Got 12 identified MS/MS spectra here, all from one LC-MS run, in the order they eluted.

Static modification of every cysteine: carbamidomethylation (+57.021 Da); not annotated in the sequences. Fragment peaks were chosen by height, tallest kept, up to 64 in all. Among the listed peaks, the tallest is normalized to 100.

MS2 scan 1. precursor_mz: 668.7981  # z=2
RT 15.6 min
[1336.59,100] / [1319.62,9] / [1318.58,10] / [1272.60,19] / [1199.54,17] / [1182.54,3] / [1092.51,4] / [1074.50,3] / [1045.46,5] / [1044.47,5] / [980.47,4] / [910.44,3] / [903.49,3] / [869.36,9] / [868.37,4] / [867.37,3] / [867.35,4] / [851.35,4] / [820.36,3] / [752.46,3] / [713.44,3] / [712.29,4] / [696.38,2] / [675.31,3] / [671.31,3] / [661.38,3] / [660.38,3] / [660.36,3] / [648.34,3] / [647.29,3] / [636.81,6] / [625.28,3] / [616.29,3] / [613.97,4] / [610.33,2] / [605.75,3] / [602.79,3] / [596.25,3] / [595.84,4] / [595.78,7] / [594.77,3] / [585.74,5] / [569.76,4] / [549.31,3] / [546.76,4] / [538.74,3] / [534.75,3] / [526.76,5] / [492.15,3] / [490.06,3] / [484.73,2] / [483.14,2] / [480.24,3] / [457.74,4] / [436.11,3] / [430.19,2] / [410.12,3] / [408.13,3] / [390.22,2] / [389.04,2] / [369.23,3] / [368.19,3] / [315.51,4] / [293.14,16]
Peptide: M[Oxidation]PPKPAMSGMHH, probability 0.90
Elemental formula: C56H89N17O15S3 | Cleavages seen: 3 of 11 | From protein: Copper(I)-binding protein (CCNA_03617, A0A0H3CFF5) | Neutral mass: 1335.582 Da
What each peak is: 293.14 -> y2, 546.76 -> y10++, 636.81 -> prec-CH4SO++, 867.37 -> y8, 980.47 -> b10-CH4SO, 1044.47 -> b10, 1074.50 -> y10-H2O, 1092.51 -> y10

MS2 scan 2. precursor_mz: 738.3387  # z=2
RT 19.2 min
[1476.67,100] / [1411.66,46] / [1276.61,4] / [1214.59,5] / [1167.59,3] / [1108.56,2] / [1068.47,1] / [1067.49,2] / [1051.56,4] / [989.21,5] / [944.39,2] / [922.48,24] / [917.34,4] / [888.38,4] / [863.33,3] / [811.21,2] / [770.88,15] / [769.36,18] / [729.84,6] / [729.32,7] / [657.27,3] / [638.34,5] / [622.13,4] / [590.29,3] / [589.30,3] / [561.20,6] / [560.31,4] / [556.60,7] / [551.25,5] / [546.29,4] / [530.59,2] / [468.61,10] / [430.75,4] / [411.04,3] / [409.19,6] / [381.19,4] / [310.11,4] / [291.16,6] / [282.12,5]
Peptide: HGDVTM[Oxidation]VMGPSGSGK, probability 0.85 / HGDVTMVM[Oxidation]GPSGSGK, probability 0.05
Elemental formula: C59H98N18O22S2 | Cleavages seen: 5 of 14 | From protein: ABC transporter ATP-binding protein (CCNA_02173, A0A0H3C9Q6) | Neutral mass: 1474.663 Da
What each peak is under the best match: 282.12 -> a3, 291.16 -> y3, 409.19 -> b4, 589.30 -> y7, 657.27 -> b6, 729.32 -> prec-H2O++, 944.39 -> b9, 1067.49 -> y11

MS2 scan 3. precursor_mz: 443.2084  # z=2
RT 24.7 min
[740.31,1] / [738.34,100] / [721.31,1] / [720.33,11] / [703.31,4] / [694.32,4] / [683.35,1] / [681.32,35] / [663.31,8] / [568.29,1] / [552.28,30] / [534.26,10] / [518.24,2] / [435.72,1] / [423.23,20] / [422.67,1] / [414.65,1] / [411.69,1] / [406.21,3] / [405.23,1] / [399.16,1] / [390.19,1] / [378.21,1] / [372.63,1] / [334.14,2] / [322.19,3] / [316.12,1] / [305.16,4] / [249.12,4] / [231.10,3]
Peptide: FGEETFR, probability 0.99
Elemental formula: C40H56N10O13 | Cleavages seen: 5 of 6 | From protein: LPS-assembly protein LptD (lptD, A0A0H3CA88) | Neutral mass: 884.402 Da
What each peak is: 231.10 -> internal ET, 305.16 -> y2-NH3, 322.19 -> y2, 334.14 -> b3, 406.21 -> y3-NH3, 423.23 -> y3, 534.26 -> y4-H2O, 552.28 -> y4, 663.31 -> y5-H2O, 681.32 -> y5, 720.33 -> y6-H2O, 721.31 -> y6-NH3, 738.34 -> y6

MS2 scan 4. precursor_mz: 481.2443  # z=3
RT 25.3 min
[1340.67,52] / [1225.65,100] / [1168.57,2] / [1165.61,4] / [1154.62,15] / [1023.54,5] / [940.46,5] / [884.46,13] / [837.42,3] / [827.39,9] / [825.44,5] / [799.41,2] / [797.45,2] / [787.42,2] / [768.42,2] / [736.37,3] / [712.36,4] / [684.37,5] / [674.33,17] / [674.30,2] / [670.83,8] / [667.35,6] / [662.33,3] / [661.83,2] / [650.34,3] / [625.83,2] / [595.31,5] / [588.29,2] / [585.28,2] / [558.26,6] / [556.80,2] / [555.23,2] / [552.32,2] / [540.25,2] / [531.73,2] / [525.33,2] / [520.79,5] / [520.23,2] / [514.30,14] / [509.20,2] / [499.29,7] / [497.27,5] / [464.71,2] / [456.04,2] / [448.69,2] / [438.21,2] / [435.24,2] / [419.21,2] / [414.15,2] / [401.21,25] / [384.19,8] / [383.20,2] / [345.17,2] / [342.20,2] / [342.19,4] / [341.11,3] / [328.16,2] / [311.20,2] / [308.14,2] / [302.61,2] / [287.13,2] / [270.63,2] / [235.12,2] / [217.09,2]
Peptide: TDANRPLCLPER, probability 0.99
Elemental formula: C59H100N20O20S | Cleavages seen: 9 of 11 | From protein: Acyl-[acyl-carrier-protein]--UDP-N-acetylglucosamine O-acyltransferase (lpxA, B8GWR1) | Neutral mass: 1440.711 Da
What each peak is: 270.63 -> b5-H2O++, 287.13 -> y2-NH3, 328.16 -> b6++, 342.19 -> internal ANR, 383.20 -> y3-H2O, 384.19 -> y3-NH3, 401.21 -> y3, 464.71 -> b8++, 497.27 -> y4-NH3, 514.30 -> y4, 520.79 -> y8++, 540.25 -> b5-H2O, 558.26 -> b5, 661.83 -> y11-H2O++, 662.33 -> y11-NH3++, 670.83 -> y11++, 674.33 -> y5, 787.42 -> y6, 884.46 -> y7, 1023.54 -> y8-NH3, 1154.62 -> y9, 1225.65 -> y10, 1340.67 -> y11

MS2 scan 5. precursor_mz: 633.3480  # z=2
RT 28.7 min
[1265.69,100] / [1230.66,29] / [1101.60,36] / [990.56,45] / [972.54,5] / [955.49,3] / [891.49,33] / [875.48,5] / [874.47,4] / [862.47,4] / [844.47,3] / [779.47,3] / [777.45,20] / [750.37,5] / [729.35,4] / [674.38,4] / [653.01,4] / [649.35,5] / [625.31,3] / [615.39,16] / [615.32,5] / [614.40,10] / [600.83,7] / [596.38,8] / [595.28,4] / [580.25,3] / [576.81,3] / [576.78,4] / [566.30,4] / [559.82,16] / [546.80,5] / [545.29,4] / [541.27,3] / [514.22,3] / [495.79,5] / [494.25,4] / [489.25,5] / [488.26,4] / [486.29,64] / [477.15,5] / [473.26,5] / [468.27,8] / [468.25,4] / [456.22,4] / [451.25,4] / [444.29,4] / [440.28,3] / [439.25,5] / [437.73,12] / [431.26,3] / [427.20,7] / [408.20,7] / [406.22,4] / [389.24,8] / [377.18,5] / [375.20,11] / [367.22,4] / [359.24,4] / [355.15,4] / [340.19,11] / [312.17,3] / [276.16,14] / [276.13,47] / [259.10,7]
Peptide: FQVNYKPLEK, probability 0.99
Elemental formula: C60H92N14O16 | Cleavages seen: 8 of 9 | From protein: TonB-dependent outer membrane receptor (CCNA_02106, A0A0H3C874) | Neutral mass: 1264.681 Da
What each peak is: 276.13 -> b2, 276.16 -> y2, 375.20 -> b3, 377.18 -> internal VNY, 389.24 -> y3, 437.73 -> y7-NH3++, 486.29 -> y4, 489.25 -> b4, 559.82 -> y9++, 596.38 -> y5-H2O, 614.40 -> y5, 777.45 -> y6, 874.47 -> y7-NH3, 891.49 -> y7, 972.54 -> b8-H2O, 990.56 -> y8, 1101.60 -> y9-NH3, 1265.69 -> prec

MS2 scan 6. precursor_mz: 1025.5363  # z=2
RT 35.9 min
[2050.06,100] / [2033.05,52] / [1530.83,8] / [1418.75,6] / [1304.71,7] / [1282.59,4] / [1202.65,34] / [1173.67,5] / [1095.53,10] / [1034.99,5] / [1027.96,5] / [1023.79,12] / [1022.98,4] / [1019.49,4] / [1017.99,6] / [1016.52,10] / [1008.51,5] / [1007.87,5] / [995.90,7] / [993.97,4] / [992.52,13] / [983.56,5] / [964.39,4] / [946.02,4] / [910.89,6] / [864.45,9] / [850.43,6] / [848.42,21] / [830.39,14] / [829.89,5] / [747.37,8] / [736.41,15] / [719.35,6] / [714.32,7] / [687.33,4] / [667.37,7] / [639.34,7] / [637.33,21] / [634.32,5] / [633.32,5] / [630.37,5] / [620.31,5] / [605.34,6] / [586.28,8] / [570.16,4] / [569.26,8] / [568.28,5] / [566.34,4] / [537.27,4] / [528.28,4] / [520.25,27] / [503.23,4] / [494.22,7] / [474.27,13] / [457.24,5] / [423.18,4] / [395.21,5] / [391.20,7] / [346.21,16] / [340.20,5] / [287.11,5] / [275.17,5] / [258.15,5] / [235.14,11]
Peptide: VYQELNTPIQQVYQAQK, probability 0.99
Elemental formula: C92H144N24O29 | Cleavages seen: 12 of 16 | From protein: OmpH-like outer membrane protein (CCNA_01991, A0A0H3C992) | Neutral mass: 2049.058 Da
What each peak is: 235.14 -> a2, 258.15 -> y2-NH3, 275.17 -> y2, 346.21 -> y3, 391.20 -> b3, 457.24 -> y4-NH3, 474.27 -> y4, 520.25 -> b4, 620.31 -> y5-NH3, 633.32 -> b5, 637.33 -> y5, 736.41 -> y6, 747.37 -> b6, 830.39 -> b7-H2O, 848.42 -> b7, 864.45 -> y7, 992.52 -> y8, 1016.52 -> prec-H2O++, 1202.65 -> y10, 1530.83 -> y13, 2050.06 -> prec

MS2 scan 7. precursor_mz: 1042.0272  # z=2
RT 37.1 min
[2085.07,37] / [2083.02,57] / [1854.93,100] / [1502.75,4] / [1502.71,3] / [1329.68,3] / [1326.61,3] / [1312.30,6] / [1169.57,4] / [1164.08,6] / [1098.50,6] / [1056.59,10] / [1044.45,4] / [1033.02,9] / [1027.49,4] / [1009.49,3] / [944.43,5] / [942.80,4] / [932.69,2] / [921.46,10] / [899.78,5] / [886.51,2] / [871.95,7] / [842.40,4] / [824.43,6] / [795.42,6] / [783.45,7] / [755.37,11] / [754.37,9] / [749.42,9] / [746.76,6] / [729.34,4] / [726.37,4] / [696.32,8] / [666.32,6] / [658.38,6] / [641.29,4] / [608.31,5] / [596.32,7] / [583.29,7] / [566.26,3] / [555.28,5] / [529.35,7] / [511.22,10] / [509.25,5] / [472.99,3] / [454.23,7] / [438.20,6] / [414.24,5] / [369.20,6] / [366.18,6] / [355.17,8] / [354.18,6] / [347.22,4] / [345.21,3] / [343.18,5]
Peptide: LDPGAQTASWNGQVEALTPK, probability 0.90
Elemental formula: C91H143N25O31 | Cleavages seen: 7 of 19 | From protein: Two-component response regulator (CCNA_03434, A0A0H3CD95) | Neutral mass: 2082.040 Da
What each peak is: 345.21 -> y3, 354.18 -> internal PGAQ, 454.23 -> b5, 658.38 -> y6, 666.32 -> b7-NH3, 754.37 -> b8, 1009.49 -> b10-H2O, 1027.49 -> b10, 1033.02 -> prec-H2O++, 1056.59 -> y10, 1326.61 -> b13, 1329.68 -> y12, 1854.93 -> y18

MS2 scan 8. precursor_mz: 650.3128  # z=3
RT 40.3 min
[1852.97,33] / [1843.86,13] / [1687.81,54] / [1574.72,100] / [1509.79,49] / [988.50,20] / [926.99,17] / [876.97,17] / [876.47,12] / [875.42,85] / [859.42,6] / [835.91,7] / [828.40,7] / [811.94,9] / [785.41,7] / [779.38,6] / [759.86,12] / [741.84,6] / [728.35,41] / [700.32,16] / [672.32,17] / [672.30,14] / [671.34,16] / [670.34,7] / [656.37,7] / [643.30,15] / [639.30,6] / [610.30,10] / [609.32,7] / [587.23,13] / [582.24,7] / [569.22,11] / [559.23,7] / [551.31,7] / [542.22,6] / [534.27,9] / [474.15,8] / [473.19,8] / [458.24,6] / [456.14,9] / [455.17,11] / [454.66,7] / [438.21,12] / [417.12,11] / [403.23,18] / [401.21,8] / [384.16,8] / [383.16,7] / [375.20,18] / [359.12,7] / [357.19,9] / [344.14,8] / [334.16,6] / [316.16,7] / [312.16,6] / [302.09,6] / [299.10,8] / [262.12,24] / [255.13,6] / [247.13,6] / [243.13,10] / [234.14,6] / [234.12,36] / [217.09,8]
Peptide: NFIGGEDDLLFGHMGAAGK, probability 0.90
Elemental formula: C86H129N23O27S | Cleavages seen: 8 of 18 | From protein: Holdfast glycosyl transferase family 2 protein HfsL (hfsL, A0A0H3C8V6) | Neutral mass: 1947.917 Da
What each peak is: 234.12 -> a2, 262.12 -> b2, 344.14 -> internal DDL, 357.19 -> b3-H2O, 359.12 -> internal GGED, 375.20 -> b3, 403.23 -> y5, 417.12 -> internal GEDD, 438.21 -> y9++, 473.19 -> internal EDDL, 534.27 -> y6, 671.34 -> y7, 728.35 -> y8, 875.42 -> y9, 988.50 -> y10, 1574.72 -> y16, 1687.81 -> y17

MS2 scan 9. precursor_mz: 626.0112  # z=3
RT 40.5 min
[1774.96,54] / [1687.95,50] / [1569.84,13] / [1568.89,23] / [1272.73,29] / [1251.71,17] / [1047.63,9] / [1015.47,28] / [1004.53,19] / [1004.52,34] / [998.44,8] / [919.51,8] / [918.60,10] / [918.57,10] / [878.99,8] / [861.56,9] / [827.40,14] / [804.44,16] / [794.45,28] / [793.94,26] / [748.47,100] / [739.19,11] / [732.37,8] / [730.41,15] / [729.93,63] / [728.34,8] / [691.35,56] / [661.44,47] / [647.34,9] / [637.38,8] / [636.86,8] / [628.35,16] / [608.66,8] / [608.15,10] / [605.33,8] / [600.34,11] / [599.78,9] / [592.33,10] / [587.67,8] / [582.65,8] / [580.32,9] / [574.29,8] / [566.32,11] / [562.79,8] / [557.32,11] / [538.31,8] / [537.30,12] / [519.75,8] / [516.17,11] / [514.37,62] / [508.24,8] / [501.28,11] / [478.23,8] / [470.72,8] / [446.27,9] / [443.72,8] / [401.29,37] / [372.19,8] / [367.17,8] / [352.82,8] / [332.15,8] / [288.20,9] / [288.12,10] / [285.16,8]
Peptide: TSTEGKPQEGISFLLLR, probability 0.99
Elemental formula: C83H138N22O27 | Cleavages seen: 12 of 16 | From protein: Acyl-CoA dehydrogenase (CCNA_02215, A0A0H3C9U5) | Neutral mass: 1875.012 Da
What each peak is: 288.12 -> internal TEG, 288.20 -> y2, 401.29 -> y3, 470.72 -> b9-H2O++, 508.24 -> b10++, 514.37 -> y4, 592.33 -> y16+++, 599.78 -> b12-NH3++, 628.35 -> y11-NH3++, 636.86 -> y11++, 661.44 -> y5, 748.47 -> y6, 793.94 -> y14++, 794.45 -> y14++ iso1, 861.56 -> y7, 878.99 -> y16-H2O++, 918.57 -> y8, 998.44 -> b10-NH3, 1015.47 -> b10, 1047.63 -> y9, 1272.73 -> y11, 1568.89 -> y14-H2O, 1569.84 -> y14-NH3, 1687.95 -> y15, 1774.96 -> y16

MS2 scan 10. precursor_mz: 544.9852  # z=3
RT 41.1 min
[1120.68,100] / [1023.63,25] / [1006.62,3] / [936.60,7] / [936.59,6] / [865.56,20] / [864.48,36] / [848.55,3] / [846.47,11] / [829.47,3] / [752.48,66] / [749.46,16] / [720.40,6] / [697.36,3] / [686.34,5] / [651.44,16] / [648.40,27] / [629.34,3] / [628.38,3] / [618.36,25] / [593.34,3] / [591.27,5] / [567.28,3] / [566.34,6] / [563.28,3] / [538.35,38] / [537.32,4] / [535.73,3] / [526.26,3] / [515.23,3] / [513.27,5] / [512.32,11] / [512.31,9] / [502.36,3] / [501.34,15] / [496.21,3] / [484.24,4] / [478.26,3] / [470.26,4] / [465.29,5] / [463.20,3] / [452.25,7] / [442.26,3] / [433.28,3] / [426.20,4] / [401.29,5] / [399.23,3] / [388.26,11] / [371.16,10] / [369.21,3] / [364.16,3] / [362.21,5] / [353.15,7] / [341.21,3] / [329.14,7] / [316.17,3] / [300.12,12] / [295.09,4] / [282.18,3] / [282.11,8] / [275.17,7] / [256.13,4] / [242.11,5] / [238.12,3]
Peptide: ALNVDPSAITIHLIR, probability 0.99
Elemental formula: C73H125N21O21 | Cleavages seen: 9 of 14 | From protein: Membrane-bound aldehyde dehydrogenase, large subunit (CCNA_02352, A0A0H3CA84) | Neutral mass: 1631.934 Da
What each peak is: 282.11 -> internal DPS-H2O, 300.12 -> internal DPS, 329.14 -> internal NVD, 371.16 -> internal DPSA, 401.29 -> y3, 426.20 -> internal NVDP, 433.28 -> y7++, 470.26 -> internal PSAIT, 512.32 -> y9++, 513.27 -> b5, 538.35 -> y4, 618.36 -> y11++, 651.44 -> y5, 697.36 -> b7, 752.48 -> y6, 865.56 -> y7, 936.60 -> y8, 1006.62 -> y9-NH3, 1023.63 -> y9, 1120.68 -> y10

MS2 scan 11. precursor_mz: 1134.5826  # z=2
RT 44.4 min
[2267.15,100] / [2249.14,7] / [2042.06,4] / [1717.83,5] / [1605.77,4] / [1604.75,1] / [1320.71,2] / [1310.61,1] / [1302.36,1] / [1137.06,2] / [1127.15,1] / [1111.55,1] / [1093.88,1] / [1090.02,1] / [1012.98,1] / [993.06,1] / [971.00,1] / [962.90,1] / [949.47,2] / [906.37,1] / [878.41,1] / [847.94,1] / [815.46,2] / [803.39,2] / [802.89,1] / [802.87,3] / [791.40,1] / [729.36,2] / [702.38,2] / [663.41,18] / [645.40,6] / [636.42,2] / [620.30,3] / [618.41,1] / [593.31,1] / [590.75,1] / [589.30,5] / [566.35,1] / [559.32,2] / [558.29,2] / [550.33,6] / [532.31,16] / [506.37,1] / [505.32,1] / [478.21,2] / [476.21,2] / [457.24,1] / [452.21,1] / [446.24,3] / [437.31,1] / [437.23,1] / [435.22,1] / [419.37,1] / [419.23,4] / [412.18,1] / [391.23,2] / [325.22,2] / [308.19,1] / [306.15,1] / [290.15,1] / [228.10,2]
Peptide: LQSQYGLSAYDAGVLIIDADR, probability 0.90
Elemental formula: C100H158N26O34 | Cleavages seen: 8 of 20 | From protein: Aspartyl/glutamyl-tRNA(Asn/Gln) amidotransferase subunit B (gatB, Q9A5L1) | Neutral mass: 2267.151 Da
What each peak is: 290.15 -> y2, 457.24 -> b4, 476.21 -> y4, 589.30 -> y5, 620.30 -> b5, 702.38 -> y6, 815.46 -> y7, 1111.55 -> b10
Likely also present: EPPILLPGAADFTEEQIEAAR (2+), giving 446.24 -> y4, 550.33 -> b5, 559.32 -> y5, 663.41 -> b6

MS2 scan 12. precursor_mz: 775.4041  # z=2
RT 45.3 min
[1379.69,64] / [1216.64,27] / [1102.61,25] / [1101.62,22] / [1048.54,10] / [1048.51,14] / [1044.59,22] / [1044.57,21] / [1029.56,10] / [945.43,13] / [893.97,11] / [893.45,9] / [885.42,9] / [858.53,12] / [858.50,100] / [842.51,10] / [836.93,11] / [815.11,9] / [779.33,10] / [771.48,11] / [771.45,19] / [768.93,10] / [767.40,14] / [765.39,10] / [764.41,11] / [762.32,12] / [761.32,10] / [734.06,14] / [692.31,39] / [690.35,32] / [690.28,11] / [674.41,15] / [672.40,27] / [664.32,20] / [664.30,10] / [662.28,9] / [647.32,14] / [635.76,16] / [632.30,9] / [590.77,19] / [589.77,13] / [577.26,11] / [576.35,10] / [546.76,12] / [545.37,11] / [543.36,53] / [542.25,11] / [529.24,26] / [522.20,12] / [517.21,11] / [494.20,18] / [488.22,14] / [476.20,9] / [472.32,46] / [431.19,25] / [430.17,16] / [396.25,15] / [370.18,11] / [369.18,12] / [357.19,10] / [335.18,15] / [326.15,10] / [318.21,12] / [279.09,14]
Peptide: AVYDGWSVEALLAR, probability 0.99
Elemental formula: C71H108N18O21 | Cleavages seen: 9 of 13 | From protein: TetR family transcriptional regulator (CCNA_00769, A0A0H3C4K4) | Neutral mass: 1548.794 Da
What each peak is: 431.19 -> b4-H2O, 472.32 -> y4, 488.22 -> b5-H2O, 522.20 -> internal YDGW, 543.36 -> y5, 672.40 -> y6, 690.35 -> y12++, 692.31 -> b6, 761.32 -> b7-H2O, 771.48 -> y7, 779.33 -> b7, 858.50 -> y8, 1044.59 -> y9, 1101.62 -> y10, 1216.64 -> y11, 1379.69 -> y12

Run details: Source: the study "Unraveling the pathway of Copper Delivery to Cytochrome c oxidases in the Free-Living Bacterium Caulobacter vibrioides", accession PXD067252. Sample source (organism): Caulobacter vibrioides NA1000. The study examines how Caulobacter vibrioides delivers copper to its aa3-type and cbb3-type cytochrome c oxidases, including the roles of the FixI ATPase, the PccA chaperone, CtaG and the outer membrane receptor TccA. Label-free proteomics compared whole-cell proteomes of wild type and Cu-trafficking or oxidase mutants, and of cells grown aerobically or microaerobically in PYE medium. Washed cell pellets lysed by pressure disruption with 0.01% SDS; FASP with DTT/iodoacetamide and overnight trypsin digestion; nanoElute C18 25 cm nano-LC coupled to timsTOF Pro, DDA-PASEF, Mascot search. The sample: strain: NA1000; material: whole cells. Peptides were produced with trypsin as the protease. Instrument of acquisition: timsTOF Pro.